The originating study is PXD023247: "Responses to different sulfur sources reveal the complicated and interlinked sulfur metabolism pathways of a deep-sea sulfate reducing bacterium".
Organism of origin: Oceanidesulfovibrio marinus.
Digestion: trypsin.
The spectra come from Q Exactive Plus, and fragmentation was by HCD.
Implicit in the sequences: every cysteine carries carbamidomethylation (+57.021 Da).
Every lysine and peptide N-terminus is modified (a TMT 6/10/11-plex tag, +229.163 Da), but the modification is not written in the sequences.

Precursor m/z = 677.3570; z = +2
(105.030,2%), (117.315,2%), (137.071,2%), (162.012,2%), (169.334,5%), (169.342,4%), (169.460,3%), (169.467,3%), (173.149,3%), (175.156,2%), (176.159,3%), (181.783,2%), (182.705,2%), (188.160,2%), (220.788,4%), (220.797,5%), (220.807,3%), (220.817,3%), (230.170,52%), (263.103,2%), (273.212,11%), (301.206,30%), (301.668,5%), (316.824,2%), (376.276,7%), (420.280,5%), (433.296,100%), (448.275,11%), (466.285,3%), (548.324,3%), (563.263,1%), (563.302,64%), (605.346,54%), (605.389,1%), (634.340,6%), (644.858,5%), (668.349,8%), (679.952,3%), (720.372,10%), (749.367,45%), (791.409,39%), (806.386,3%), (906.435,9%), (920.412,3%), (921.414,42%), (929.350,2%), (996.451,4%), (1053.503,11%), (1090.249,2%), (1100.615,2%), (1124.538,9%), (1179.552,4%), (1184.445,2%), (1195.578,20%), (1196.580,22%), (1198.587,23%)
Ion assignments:
| m/z | ion |
|---|---|
| 376.276 | y1+ +K |
| 433.296 | y2+ +G |
| 548.324 | y3+ +D |
| 605.346 | y4+ +G |
| 720.372 | y5+ +N(deam) |
| 791.409 | y6+ +A |
| 906.435 | y7+ +D |
| 1053.503 | y8+ +F |
| 301.206 | b1+ +A |
| 448.275 | b2+ +F |
| 563.302 | b3+ +D |
| 634.340 | b4+ +A |
| 749.367 | b5+ +N(deam) |
| 806.386 | b6+ +G |
| 921.414 | b7+ +D |
| 273.212 | a1+ |
| 420.280 | a2+ |
| 668.349 | precursor-H2O++ |
| 263.103 | internal FD |
| 230.170 | intact tag |
Best match: AFDAN(deam)GDGK (confidence 99%)
Molecular formula: C53[13C]8H94N12[15N]2O20 | Monoisotopic mass: 1352.6978 Da | Precursor mass error: +1.2 ppm | Share of listed intensity explained: 75% | Bonds covered: 8 of 8 | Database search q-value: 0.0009 | Source protein: Glycine betaine/L-proline ABC transporter substrate-binding protein ProX (proX, A0A6P1ZF96) | Species: Oceanidesulfovibrio marinus | Measured neutral mass: 1352.699 Da | Order not fixed by the main ion series: none